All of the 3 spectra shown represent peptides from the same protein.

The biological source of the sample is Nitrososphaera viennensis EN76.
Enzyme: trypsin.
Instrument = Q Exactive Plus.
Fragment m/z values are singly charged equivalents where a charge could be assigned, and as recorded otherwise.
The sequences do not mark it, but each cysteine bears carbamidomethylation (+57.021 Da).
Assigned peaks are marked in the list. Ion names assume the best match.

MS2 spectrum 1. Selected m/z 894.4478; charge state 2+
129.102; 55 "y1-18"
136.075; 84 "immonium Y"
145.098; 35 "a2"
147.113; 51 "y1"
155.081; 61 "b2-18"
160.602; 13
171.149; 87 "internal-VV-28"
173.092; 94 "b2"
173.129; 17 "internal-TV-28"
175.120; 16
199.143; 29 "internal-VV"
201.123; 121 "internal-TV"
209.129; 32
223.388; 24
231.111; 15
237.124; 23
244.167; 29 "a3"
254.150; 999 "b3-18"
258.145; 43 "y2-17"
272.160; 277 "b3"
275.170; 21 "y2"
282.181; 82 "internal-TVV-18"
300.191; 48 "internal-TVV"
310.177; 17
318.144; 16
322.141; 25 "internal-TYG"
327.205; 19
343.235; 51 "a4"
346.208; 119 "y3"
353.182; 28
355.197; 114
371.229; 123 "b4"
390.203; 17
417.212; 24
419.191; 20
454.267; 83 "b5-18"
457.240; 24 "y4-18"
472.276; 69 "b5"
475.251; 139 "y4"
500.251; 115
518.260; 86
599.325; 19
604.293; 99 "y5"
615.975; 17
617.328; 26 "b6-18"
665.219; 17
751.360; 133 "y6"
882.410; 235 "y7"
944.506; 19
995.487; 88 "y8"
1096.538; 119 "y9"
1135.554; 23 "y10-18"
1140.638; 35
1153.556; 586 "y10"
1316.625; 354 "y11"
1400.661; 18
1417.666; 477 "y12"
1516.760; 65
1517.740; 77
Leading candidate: ATVVTYGTLMFEEAQK
Assignment confidence: 0.99

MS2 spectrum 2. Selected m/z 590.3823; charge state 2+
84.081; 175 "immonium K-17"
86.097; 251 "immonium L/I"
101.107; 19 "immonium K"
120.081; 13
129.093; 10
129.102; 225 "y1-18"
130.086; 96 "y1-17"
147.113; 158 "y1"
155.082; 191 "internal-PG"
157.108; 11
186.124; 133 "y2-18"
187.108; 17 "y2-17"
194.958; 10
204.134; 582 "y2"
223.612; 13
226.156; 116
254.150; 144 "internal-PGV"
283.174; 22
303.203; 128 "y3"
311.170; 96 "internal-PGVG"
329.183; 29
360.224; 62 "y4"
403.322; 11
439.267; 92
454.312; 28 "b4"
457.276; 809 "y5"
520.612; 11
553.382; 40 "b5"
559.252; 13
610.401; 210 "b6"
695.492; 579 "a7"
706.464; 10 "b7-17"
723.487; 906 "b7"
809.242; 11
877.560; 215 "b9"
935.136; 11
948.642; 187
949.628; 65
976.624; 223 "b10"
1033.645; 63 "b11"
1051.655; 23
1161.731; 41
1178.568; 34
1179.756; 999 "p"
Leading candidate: RAIIVGIPGVGK
Assignment confidence: 0.99

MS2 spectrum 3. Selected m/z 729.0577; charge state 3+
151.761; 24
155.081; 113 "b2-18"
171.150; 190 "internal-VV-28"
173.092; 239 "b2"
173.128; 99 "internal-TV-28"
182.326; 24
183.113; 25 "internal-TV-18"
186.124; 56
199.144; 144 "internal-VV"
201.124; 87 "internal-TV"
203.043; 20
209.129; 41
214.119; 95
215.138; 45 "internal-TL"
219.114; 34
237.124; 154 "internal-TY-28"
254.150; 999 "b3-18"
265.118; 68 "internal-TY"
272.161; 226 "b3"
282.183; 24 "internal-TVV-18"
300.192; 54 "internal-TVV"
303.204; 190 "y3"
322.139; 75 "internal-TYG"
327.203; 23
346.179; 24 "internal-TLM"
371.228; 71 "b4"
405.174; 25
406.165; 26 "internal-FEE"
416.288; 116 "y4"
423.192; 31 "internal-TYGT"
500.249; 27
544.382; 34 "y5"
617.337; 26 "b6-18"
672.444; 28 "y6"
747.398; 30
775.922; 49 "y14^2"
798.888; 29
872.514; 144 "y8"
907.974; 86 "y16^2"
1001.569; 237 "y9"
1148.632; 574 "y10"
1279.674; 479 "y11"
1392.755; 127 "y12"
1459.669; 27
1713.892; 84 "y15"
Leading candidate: ATVVTYGTLMFEEAQKIGVK
Assignment confidence: 0.99

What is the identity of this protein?
Adenylate kinase (adkA, A0A060HR20).

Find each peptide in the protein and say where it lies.
RAIIVGIPGVGK (7-18), ATVVTYGTLMFEEAQK (38-53), ATVVTYGTLMFEEAQKIGVK (38-57).

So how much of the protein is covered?
32 of 201 residues (16%).